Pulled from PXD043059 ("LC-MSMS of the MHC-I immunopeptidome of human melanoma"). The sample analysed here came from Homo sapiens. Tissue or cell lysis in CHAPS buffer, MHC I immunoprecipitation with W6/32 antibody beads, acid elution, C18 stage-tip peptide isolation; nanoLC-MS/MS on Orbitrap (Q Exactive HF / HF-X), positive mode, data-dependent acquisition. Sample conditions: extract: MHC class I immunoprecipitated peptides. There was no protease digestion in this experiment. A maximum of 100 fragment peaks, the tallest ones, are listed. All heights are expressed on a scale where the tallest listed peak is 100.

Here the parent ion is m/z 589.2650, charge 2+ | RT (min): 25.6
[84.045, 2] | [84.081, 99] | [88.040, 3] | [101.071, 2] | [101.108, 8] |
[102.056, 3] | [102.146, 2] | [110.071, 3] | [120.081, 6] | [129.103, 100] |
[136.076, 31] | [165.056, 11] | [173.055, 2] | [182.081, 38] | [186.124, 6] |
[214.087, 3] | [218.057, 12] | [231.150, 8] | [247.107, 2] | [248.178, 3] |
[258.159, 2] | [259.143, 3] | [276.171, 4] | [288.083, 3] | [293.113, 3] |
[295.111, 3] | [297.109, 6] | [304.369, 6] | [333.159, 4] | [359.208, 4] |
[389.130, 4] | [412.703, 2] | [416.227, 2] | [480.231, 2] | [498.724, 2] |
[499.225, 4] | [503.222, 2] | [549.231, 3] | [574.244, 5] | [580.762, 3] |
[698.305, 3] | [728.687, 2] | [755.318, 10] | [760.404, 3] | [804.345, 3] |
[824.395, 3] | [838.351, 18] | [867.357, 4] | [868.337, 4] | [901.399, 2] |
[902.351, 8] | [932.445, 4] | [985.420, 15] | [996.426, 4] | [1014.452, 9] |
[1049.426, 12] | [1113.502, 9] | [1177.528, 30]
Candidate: KFM(ox)GKTDGDY
Posterior probability: 99%
PTMs: oxidation on M3
Matched intensity: 55%
Protein match: CWF19-like protein 2 (CWF19L2, Q2TBE0)
Matched peaks:
immonium K-NH3: 84.081
immonium D: 88.040
a1: 101.108
immonium F: 120.081
immonium Y: 136.076
y1: 182.081
a2: 248.178
b2-H2O: 258.159
b2-NH3: 259.143
b2: 276.171
internal DGD: 288.083
y2: 297.109
internal M(ox)GK: 333.159
b3-CH4SO: 359.208
internal TDGD: 389.130
b7²⁺: 412.703
b4-CH4SO: 416.227
b4: 480.231
b9²⁺: 498.724
y6: 698.305
y7: 755.318
b7-CH4SO: 760.404
b7: 824.395
y8: 902.351
b9-CH4SO: 932.445
b9: 996.426
y9: 1049.426
prec: 1177.528